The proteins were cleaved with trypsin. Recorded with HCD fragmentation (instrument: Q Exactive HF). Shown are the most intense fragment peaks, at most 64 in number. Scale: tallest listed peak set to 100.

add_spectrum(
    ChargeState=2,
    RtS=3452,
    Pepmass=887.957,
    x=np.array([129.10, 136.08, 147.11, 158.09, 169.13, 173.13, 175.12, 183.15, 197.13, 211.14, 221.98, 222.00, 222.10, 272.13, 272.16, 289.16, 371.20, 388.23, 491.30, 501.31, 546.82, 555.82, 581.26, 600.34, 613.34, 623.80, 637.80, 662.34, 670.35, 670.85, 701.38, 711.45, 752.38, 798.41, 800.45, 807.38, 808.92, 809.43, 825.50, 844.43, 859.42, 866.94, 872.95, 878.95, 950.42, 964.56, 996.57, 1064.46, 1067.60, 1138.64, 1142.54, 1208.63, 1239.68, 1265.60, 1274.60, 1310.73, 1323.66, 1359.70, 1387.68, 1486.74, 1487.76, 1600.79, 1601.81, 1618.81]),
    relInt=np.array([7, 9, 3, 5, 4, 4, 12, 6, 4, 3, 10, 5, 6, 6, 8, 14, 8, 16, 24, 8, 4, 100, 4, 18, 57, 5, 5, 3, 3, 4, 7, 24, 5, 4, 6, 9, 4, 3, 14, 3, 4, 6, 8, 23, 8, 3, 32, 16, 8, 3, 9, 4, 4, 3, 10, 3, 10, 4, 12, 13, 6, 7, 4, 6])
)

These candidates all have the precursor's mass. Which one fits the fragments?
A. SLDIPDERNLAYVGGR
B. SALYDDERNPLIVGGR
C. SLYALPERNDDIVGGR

Result: B, SALYDDERNPLIVGGR.

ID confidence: 99%
Labelled peaks:
175.12,y1
289.16,y3
388.23,y4
501.31,y5
711.45,y7
825.50,y8
491.30,y9++
555.82,y10++
613.34,y11++
670.85,y12++
752.38,y13++
808.92,y14++
844.43,y15++
272.16,b3
950.42,b8
1064.46,b9
581.26,b10++
1274.60,b11
637.80,b11++
1387.68,b12
1486.74,b13
1600.79,b15
158.09,y1-NH3
371.20,y4-NH3
964.56,y9-NH3
546.82,y10-H2O++
1208.63,y11-NH3
1323.66,y12-NH3
662.34,y12-NH3++
878.95,p-H2O++
183.15,internal PL-CO
211.14,internal PL
136.08,Y immonium